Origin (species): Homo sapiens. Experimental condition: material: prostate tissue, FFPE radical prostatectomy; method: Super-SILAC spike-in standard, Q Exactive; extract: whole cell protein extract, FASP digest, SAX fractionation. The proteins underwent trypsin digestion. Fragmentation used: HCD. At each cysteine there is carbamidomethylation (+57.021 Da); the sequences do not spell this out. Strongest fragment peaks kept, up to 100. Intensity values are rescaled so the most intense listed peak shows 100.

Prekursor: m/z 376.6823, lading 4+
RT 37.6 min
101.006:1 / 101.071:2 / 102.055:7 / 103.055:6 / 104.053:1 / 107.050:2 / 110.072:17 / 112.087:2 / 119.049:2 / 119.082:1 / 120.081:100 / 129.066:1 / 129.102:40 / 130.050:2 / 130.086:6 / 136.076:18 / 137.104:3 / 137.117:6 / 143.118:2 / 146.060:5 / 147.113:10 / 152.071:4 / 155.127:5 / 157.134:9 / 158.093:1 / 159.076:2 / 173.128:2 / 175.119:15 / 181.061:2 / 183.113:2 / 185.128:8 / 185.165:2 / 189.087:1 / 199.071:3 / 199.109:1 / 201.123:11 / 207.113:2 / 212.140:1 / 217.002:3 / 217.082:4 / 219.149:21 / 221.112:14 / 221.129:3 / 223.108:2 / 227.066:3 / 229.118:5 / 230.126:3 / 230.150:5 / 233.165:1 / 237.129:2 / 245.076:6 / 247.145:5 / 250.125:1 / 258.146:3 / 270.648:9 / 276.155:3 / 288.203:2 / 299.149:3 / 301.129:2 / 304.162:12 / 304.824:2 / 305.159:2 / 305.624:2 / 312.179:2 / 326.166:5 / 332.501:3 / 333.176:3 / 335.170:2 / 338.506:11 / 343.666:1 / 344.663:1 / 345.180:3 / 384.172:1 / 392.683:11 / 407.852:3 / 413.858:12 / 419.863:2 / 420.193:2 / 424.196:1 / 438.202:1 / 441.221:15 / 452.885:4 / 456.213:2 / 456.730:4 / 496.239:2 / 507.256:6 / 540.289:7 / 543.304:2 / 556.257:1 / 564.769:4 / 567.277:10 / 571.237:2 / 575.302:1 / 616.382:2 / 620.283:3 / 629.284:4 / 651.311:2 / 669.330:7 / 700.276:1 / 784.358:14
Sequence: FVEDTKN[+0.9840]EVHER (confidence 99%)
Mods: deamidation on N7
Molecular formula: C64H98N18O24
Calculated monoisotopic mass: 1502.7001 Da
Precursor mass error: -0.0 ppm
Bonds covered: 11 of 11
Precursor neutral mass: 1502.700 Da
Ions assigned: imm(E) (102.06); imm(H) (110.07); imm(R-17) (112.09); imm(F) (120.08); y1-17 (158.09); y1 (175.12); internal DT-28 (189.09); internal DT-18 (199.07); internal VE-28 (201.12); internal TK-18 (212.14); internal DT (217.08); a2 (219.15); y3^2 (221.11); internal ED-18 (227.07); internal VE (229.12); internal TK (230.15); internal ED (245.08); b2 (247.15); y4^2 (270.65); y2 (304.16); y7^3 (304.82); y5-18^2 (326.17); y5^2 (335.17); y8^3 (338.51); internal DTK (345.18); y6-17^2 (384.17); y6^2 (392.68); y10^3 (419.86); y3-17 (424.20); y3 (441.22); y11^3 (452.89); y7^2 (456.73); y8^2 (507.26); y4 (540.29); y9-17^2 (556.26); y9^2 (564.77); y10-18^2 (620.28); y10^2 (629.28); y5 (669.33); y6 (784.36)